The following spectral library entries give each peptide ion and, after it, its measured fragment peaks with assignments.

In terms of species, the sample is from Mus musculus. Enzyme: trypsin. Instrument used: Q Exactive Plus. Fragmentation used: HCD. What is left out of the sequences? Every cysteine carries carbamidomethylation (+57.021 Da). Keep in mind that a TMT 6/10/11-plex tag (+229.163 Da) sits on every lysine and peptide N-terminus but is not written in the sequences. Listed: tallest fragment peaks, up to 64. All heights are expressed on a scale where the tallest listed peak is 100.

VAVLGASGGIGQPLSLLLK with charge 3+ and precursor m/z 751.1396
101.071/7% Imm-Q
110.071/7%
136.075/13%
143.117/11% internal-AV-CO
171.112/9% internal-AV
173.128/6% internal-LS-CO
183.148/46% internal-PL-CO
186.086/6% internal-GQ
198.086/7%
201.122/10% internal-LS
202.081/11% internal-SGG
211.143/26% internal-PL
228.133/5% internal-GGI
230.169/46% tag ion
248.180/17%
280.164/31% internal-PLS-H2O
287.170/6%
296.195/5% internal-LSL-H2O
298.175/30% internal-PLS
301.242/8% a1
314.206/5% internal-LSL
329.237/19% b1
331.141/36%
335.227/17%
349.152/26%
370.745/17%
376.274/100% y1
383.263/5%
393.248/12%
400.274/32% b2
405.255/15%
411.258/12% internal-PLSL
414.262/7%
415.192/9%
433.766/21%
442.771/5%
462.277/6%
471.231/8%
471.282/15%
471.347/7% a3
489.358/93% y2
499.342/53% b3
506.851/7% y7(2+)
524.342/7% internal-PLSLL
527.823/5%
579.308/5%
602.441/59% y3
611.860/5%
612.425/43% b4
669.446/45% b5
712.486/7% a6
715.525/21% y4
740.483/42% b6
802.555/43% y5
827.514/20% b7
866.526/7% b8-H2O
884.536/13% b8
915.640/8% y6
941.556/76% b9
1012.690/48% y7
1054.641/13% b10
1111.661/9% b11
1128.688/7%
1239.721/20% b12
Confidence in the match: 99%